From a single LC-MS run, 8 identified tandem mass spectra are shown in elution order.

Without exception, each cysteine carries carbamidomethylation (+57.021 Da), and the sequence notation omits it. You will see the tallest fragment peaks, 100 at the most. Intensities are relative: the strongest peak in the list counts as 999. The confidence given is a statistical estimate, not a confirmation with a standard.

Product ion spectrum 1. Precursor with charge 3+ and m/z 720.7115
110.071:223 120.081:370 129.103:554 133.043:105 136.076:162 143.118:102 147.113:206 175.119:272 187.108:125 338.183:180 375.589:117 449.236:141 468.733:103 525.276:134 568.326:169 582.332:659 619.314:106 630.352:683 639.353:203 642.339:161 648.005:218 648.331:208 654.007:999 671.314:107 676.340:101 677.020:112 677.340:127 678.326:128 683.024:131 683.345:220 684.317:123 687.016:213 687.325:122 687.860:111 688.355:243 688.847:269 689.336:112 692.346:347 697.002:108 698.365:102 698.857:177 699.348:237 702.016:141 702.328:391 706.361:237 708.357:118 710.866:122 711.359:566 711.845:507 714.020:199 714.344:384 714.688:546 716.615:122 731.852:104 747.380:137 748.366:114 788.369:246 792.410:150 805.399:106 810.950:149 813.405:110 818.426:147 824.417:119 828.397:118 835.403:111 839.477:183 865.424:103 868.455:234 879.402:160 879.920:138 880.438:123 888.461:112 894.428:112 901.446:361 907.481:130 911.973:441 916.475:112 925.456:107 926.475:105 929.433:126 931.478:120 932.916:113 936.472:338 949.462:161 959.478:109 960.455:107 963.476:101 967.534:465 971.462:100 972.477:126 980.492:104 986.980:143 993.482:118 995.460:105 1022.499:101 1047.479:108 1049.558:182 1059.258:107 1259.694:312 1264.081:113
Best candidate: LSHSDTFIPLLTEEKHHR (firm, 99%)
Precursor error: +0.1 ppm
Measured neutral mass: 2159.113 Da
Order not fixed by the main ion series: L1-S2, T6-F7, P9-L10
Peaks accounted for: imm. H = 110.07, imm. F = 120.08, y1 = 175.12, b3 = 338.18, y3 = 449.24, y7^2+ = 468.73, y8^2+ = 525.28, y10^2+ = 630.35, y16^3+ = 654.01, y5-H2O = 688.36, y5-NH3 = 689.34, y5 = 706.36, b7 = 788.37, b14^2+ = 792.41, y13^2+ = 810.95, y6 = 835.40, y14^2+ = 868.46, b8 = 901.45, y15^2+ = 911.97, b16-NH3^2+ = 916.48, y7 = 936.47, y16^2+ = 980.49, y8 = 1049.56, y10 = 1259.69

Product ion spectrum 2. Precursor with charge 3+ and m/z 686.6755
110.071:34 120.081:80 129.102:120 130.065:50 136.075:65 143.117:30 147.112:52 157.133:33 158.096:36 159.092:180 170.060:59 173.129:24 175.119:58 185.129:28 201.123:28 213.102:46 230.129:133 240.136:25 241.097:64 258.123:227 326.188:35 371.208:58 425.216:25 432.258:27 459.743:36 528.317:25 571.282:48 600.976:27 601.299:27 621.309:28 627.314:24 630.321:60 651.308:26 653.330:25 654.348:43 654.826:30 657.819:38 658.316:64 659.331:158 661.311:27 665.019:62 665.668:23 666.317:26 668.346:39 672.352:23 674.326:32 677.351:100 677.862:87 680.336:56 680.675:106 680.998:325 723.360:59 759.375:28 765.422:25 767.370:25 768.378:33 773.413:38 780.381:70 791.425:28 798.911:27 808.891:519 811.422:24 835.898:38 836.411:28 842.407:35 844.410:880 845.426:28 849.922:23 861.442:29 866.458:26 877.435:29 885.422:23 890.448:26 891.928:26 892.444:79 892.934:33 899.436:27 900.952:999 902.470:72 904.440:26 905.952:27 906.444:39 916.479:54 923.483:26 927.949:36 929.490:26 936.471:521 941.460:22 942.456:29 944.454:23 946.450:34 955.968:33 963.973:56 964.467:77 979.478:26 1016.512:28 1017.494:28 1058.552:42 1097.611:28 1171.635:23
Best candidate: WALAGNQPRCCAQLLSGR (firm, 99%)
Precursor error: -0.0 ppm
Measured neutral mass: 2057.005 Da
Order not fixed by the main ion series: P8-L14, L15-G17
Peaks accounted for: int. AL-CO = 157.13, imm. W = 159.09, int. LS-CO = 173.13, y1 = 175.12, int. AL = 185.13, int. LS = 201.12, a2 = 230.13, b2 = 258.12, b3 = 371.21, y4 = 432.26, y5-NH3 = 528.32, y11^2+ = 659.33, p-H2O^3+ = 680.68, p-NH3^3+ = 681.00, y12^2+ = 723.36, y13^2+ = 780.38, y14^2+ = 808.89, y15-NH3^2+ = 835.90, y15^2+ = 844.41, y16-NH3^2+ = 892.44, y16^2+ = 900.95, y17-NH3^2+ = 927.95, y17^2+ = 936.47, b17^2+ = 942.46

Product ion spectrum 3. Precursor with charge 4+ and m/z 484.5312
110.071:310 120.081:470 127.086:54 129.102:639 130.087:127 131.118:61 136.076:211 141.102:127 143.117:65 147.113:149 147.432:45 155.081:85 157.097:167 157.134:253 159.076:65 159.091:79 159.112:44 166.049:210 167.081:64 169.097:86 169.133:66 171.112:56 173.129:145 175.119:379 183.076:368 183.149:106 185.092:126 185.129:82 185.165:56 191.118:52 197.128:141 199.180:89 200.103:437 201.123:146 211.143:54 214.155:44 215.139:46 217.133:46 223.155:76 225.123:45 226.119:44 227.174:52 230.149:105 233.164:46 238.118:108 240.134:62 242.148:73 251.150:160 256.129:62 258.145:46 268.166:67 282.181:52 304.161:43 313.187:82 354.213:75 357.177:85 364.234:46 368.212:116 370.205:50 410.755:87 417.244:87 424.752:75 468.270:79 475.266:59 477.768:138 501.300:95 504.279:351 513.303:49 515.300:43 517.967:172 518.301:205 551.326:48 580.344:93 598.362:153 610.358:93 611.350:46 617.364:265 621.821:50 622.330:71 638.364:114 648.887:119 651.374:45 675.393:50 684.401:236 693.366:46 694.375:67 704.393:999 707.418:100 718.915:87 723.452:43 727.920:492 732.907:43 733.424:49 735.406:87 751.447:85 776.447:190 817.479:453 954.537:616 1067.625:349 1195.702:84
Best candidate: AQLAPSATKLHISLSLER (firm, 99%)
Precursor error: +0.4 ppm
Measured neutral mass: 1934.096 Da
Order not fixed by the main ion series: A1-Q2
Peaks accounted for: imm. H = 110.07, int. AP-CO = 141.10, int. PS-CO = 157.10, int. LA-CO = 157.13, int. SA = 159.08, int. PS-H2O = 167.08, int. AP = 169.10, int. IS-CO = 173.13, y1 = 175.12, b2-NH3 = 183.08, int. PS = 185.09, int. LA = 185.13, b2 = 200.10, int. IS = 201.12, int. QL-CO = 214.16, int. LH-CO = 223.16, int. TK = 230.15, int. APS-H2O = 238.12, int. QL = 242.15, int. LH = 251.15, int. APS = 256.13, int. LAP = 282.18, y2 = 304.16, b3 = 313.19, int. PSAT = 357.18, int. LHI = 364.23, y3 = 417.24, y8^2+ = 477.77, y4 = 504.28, y14^3+ = 517.97, y14^3+ isotope = 518.30, y10^2+ = 598.36, y5 = 617.36, y11^2+ = 648.89, y12-H2O^2+ = 675.39, y12^2+ = 684.40, y6 = 704.39, b14-H2O^2+ = 707.42, y13-H2O^2+ = 718.92, y13^2+ = 727.92, y14^2+ = 776.45, y7 = 817.48, y8 = 954.54, y9 = 1067.63

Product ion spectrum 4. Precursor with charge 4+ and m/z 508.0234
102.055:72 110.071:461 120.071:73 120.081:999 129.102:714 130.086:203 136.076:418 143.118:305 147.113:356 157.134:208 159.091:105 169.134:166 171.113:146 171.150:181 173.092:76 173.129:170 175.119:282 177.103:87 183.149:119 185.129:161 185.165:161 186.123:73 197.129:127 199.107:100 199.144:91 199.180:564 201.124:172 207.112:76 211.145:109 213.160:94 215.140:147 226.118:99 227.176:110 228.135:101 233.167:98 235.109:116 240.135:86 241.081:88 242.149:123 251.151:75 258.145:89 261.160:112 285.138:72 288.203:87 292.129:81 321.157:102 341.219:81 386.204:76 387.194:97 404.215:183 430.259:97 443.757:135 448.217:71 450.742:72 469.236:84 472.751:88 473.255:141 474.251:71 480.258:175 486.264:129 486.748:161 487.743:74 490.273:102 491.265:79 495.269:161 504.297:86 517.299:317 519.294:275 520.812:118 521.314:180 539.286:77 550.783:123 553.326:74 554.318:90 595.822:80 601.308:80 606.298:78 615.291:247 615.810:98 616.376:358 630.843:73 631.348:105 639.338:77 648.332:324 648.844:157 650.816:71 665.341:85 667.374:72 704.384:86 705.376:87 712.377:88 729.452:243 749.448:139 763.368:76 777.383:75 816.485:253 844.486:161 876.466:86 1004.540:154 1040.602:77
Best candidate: HTNKSGSLFQEALVLQEK (firm, 99%)
Precursor error: +0.2 ppm
Measured neutral mass: 2028.064 Da
Order not fixed by the main ion series: T2-F9, Q16-E17
Peaks accounted for: imm. E = 102.06, imm. H = 110.07, imm. F = 120.08, y1-H2O = 129.10, y1-NH3 = 130.09, y1 = 147.11, y2-H2O = 258.15, int. VLQ = 341.22, y3-H2O = 386.20, y3-NH3 = 387.19, y3 = 404.22, b9^2+ = 486.75, y4 = 517.30, b10^2+ = 550.78, b11-H2O^2+ = 606.30, b11^2+ = 615.29, y5 = 616.38, y17^3+ = 631.35, b12^2+ = 650.82, y6 = 729.45

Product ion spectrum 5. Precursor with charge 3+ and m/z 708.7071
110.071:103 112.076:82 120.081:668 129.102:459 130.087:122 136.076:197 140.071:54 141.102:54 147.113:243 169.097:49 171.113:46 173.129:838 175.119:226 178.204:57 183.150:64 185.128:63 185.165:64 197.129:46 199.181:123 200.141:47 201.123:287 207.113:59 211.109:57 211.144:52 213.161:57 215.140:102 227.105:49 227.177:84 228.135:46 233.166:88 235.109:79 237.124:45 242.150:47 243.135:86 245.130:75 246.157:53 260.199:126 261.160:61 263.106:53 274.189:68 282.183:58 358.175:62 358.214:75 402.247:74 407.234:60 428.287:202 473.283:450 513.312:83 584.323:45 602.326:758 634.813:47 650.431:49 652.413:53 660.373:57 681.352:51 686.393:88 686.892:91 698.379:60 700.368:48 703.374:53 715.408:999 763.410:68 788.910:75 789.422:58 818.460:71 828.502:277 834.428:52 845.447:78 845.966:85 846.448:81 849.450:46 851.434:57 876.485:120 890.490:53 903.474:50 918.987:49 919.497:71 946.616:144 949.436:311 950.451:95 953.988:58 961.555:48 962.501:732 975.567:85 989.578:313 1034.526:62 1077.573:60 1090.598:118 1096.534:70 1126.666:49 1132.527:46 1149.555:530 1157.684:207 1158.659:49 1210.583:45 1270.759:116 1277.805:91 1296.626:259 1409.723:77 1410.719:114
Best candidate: TVSFRINSEDFLLEAQVR (firm, 99%)
Precursor error: -0.8 ppm
Measured neutral mass: 2123.099 Da
Order not fixed by the main ion series: T1-V2, R5-N7, S8-E9
Peaks accounted for: imm. F = 120.08, a2 = 173.13, y1 = 175.12, int. LL-CO = 199.18, int. IN-CO = 200.14, b2 = 201.12, int. SF-CO = 207.11, int. LE-CO = 215.14, int. LL = 227.18, int. IN = 228.14, int. FL-CO = 233.17, int. SF = 235.11, int. LE = 243.14, int. FL = 261.16, int. DF = 263.11, y2 = 274.19, y6^2+ = 358.21, y3 = 402.25, y4 = 473.28, y5-H2O = 584.32, y5 = 602.33, b6-H2O = 686.39, y6-NH3 = 698.38, y6 = 715.41, b7 = 818.46, y7 = 828.50, y14^2+ = 845.45, y15^2+ = 918.99, y16-NH3^2+ = 953.99, y16^2+ = 962.50, y8 = 975.57, b9 = 1034.53, y9 = 1090.60, b10-NH3 = 1132.53, b10 = 1149.56, b11 = 1296.63, b12 = 1409.72, b12 isotope = 1410.72

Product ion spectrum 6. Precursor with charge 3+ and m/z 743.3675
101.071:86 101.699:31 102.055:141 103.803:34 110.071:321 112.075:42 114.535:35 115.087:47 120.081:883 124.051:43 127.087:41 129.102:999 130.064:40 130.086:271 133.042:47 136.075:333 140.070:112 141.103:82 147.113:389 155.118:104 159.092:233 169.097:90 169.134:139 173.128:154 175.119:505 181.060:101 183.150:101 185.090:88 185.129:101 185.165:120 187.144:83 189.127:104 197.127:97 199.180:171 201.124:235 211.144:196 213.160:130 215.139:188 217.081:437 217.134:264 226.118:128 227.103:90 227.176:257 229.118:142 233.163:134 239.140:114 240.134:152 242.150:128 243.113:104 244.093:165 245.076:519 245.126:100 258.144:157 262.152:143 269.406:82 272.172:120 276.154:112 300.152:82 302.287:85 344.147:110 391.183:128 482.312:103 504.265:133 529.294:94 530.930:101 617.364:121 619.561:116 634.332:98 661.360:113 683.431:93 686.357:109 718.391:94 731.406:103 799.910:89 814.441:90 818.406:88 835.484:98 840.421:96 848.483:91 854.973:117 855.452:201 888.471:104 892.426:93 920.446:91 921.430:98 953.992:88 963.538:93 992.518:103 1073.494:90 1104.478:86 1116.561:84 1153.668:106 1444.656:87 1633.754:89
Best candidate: DEVICRFIFNESTIIDEK (good, 90%)
Precursor error: -1.1 ppm
Measured neutral mass: 2227.081 Da
Order not fixed by the main ion series: D1-E2, I4-F7, I8-S12, T13-I14
Peaks accounted for: imm. E = 102.06, imm. F = 120.08, y1-H2O = 129.10, y1-NH3 = 130.09, imm. C(cam) = 133.04, y1 = 147.11, a2 = 217.08, b2 = 245.08, y2-H2O = 258.14, y2 = 276.15, b3 = 344.15, y3 = 391.18, y4 = 504.27, int. VICR = 529.29, y6 = 718.39, b7 = 920.45, y16^2+ = 992.52

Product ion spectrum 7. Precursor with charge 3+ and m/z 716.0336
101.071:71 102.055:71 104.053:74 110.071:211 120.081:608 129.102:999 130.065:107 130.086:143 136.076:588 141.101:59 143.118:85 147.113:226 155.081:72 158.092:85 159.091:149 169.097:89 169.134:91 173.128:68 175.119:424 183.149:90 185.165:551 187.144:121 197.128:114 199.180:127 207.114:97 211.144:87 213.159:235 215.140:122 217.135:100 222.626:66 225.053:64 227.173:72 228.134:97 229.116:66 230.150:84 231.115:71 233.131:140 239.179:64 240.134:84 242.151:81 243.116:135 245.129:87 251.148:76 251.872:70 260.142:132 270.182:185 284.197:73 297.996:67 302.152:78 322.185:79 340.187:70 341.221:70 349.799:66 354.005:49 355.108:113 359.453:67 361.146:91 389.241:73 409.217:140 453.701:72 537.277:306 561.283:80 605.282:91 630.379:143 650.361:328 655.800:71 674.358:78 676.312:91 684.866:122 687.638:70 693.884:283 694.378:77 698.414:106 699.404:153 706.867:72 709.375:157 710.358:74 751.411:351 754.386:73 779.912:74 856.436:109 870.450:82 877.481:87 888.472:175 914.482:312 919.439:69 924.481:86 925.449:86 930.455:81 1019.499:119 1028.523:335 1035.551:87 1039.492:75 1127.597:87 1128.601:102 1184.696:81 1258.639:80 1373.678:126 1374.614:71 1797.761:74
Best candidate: VLGLMKMDMVNYTIQSFR (firm, 99%)
Precursor error: +0.2 ppm
Measured neutral mass: 2145.079 Da
Order not fixed by the main ion series: V1-L2, L4-M7
Peaks accounted for: imm. Q = 101.07, imm. M = 104.05, imm. F = 120.08, imm. Y = 136.08, y1-NH3 = 158.09, y1 = 175.12, a2 = 185.17, int. TI-CO = 187.14, int. TI-H2O = 197.13, b2 = 213.16, int. TI = 215.14, int. MV = 231.12, int. IQ = 242.15, y4-H2O^2+ = 260.14, b3 = 270.18, int. LGL = 284.20, int. GLM = 302.15, y2 = 322.19, y3 = 409.22, y4 = 537.28, y5 = 650.36, p-NH3^3+ = 710.36, y6 = 751.41, b8-H2O = 870.45, b8 = 888.47, y7 = 914.48, y15-NH3^2+ = 930.46, b9 = 1019.50, y8 = 1028.52, y9 = 1127.60, y9 isotope = 1128.60, y10 = 1258.64, y11 = 1373.68

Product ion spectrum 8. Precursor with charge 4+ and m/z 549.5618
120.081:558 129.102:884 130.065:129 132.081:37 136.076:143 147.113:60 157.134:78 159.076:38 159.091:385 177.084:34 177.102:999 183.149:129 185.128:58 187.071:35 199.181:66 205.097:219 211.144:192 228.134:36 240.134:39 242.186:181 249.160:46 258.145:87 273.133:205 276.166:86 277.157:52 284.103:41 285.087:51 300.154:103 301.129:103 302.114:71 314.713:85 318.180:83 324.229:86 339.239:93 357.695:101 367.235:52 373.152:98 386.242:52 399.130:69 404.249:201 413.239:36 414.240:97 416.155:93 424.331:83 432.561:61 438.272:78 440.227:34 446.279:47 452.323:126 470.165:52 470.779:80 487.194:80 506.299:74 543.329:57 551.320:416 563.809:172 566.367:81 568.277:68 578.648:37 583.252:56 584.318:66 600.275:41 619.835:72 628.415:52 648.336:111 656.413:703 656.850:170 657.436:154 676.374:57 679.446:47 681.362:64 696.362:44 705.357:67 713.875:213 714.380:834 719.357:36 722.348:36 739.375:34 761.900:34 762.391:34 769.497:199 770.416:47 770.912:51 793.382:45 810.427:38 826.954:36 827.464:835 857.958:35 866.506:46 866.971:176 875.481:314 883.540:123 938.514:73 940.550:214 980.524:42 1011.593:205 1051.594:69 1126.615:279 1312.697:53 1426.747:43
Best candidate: GFLKPLINWDAILYFKEK (firm, 99%)
Precursor error: -0.4 ppm
Measured neutral mass: 2194.218 Da
Order not fixed by the main ion series: G1-F2, K16-E17
Peaks accounted for: imm. F = 120.08, y1-H2O = 129.10, imm. Y = 136.08, y1 = 147.11, int. AI-CO = 157.13, int. DA-CO = 159.08, imm. W = 159.09, a2 = 177.10, int. PL-CO = 183.15, int. AI = 185.13, int. DA = 187.07, b2 = 205.10, int. PL = 211.14, int. IN = 228.13, int. LK = 242.19, int. LY-CO = 249.16, y2-H2O = 258.15, int. NW-CO = 273.13, y4^2+ = 276.17, int. LY = 277.16, int. DAI = 300.15, int. NW = 301.13, int. WD = 302.11, b3 = 318.18, int. PLI = 324.23, int. LKP = 339.24, y5^2+ = 357.70, int. WDA = 373.15, y3-H2O = 386.24, y3 = 404.25, int. DAIL = 413.24, y6^2+ = 414.24, int. NWD = 416.16, int. PLIN = 438.27, b4 = 446.28, int. LKPL = 452.32, y7^2+ = 470.78, int. NWDA = 487.19, y8^2+ = 506.30, b5 = 543.33, y4 = 551.32, y9^2+ = 563.81, int. YFKE = 568.28, b10-NH3^2+ = 584.32, b11-NH3^2+ = 619.84, a6 = 628.42, y10-NH3^2+ = 648.34, b6 = 656.41, y10^2+ = 656.85, b12-NH3^2+ = 676.37, y5-H2O = 696.36, y11-NH3^2+ = 705.36, y11^2+ = 713.88, y5 = 714.38, int. PLINWD = 739.38, y12-NH3^2+ = 761.90, b7 = 769.50, y12^2+ = 770.42, y12^2+ isotope = 770.91, y6-NH3 = 810.43, y13^2+ = 826.95, y6 = 827.46, b8-NH3 = 866.51, y14-NH3^2+ = 866.97, y14^2+ = 875.48, b8 = 883.54, y7 = 940.55, y8 = 1011.59, b9-H2O = 1051.59, y9 = 1126.62, y10 = 1312.70, y11 = 1426.75

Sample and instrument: Conditions of this sample: run type: standard. Spectra were acquired by HCD fragmentation. No biological sample was used; the peptides were synthesised.